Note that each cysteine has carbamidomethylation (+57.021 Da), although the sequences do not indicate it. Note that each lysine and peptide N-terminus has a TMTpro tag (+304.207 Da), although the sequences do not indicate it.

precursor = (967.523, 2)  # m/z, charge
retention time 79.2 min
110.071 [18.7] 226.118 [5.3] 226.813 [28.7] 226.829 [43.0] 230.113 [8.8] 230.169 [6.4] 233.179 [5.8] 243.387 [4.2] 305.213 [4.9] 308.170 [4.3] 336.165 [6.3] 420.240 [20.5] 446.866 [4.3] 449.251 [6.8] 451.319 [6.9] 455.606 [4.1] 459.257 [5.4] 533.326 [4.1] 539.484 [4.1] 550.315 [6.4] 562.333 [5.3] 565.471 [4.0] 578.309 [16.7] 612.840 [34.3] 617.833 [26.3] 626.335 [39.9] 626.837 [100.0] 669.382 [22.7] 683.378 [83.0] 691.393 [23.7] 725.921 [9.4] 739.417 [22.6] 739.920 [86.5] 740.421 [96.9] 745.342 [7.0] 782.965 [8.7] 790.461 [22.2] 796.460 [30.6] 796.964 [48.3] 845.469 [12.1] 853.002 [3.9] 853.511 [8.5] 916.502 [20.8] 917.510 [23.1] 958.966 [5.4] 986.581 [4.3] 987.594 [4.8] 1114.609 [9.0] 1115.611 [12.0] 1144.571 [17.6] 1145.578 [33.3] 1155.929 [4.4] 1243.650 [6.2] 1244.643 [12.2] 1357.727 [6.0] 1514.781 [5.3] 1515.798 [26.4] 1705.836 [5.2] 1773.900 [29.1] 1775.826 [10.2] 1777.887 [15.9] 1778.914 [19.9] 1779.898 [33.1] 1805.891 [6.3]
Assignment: DSAIVPVYYYVNAR
Estimated confidence: 90%
PTMs: only the fixed ones; Formula: C84[13C]7H137N19[15N]2O25; Monoisotopic mass: 1933.0270 Da; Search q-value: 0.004; Order taken from the database: S2-A3, P6-V7, Y8-R14
Fragment annotation: intact tag 305.213, b_1 420.240, a_3 550.315, b_3 578.309, b_4 691.393, b_5 790.461, b_7 986.581, y_9 1144.571, y_10 1243.650

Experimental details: Enzyme used for proteolysis: trypsin. For these measurements the instrument was Orbitrap Fusion Lumos.